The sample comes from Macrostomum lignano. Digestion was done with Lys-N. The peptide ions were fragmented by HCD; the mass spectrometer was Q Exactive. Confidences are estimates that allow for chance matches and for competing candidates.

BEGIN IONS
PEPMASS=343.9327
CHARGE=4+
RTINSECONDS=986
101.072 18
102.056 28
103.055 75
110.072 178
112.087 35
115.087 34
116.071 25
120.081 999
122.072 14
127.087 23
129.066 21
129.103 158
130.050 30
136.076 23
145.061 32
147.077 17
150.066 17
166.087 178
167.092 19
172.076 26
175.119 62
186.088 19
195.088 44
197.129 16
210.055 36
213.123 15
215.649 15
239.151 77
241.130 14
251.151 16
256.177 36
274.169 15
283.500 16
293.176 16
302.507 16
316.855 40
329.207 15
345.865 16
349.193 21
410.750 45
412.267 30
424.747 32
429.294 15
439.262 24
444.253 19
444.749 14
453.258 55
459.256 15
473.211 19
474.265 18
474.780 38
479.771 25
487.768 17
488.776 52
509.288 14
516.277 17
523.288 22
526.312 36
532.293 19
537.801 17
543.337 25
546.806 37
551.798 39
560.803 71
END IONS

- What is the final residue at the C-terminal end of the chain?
  That is phenylalanine (F).

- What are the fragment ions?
    166.087 y1
  256.177 b2
  412.267 b4
  526.312 b5
  424.747 b8^2
  283.500 b8^3
  453.258 b9^2
  302.507 b9^3
  488.776 b10^2
  532.293 b11^2
  560.803 b12^2
  239.151 b2-NH3
  509.288 b5-NH3
  444.253 b9-H2O^2
  444.749 b9-NH3^2
  479.771 b10-H2O^2
  523.288 b11-H2O^2
  551.798 b12-H2O^2
  101.072 internal GA-CO
  129.066 internal GA
  145.061 internal SG
  167.092 internal GH-CO
  195.088 internal GH
  110.072 imm H
  112.087 imm R-NH3
  120.081 imm F

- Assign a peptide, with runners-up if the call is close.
  VRVGNKGHGASGSF
Conf.: 99%

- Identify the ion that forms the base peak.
  The peak at m/z 120.081 is imm F: the immonium ion of phenylalanine.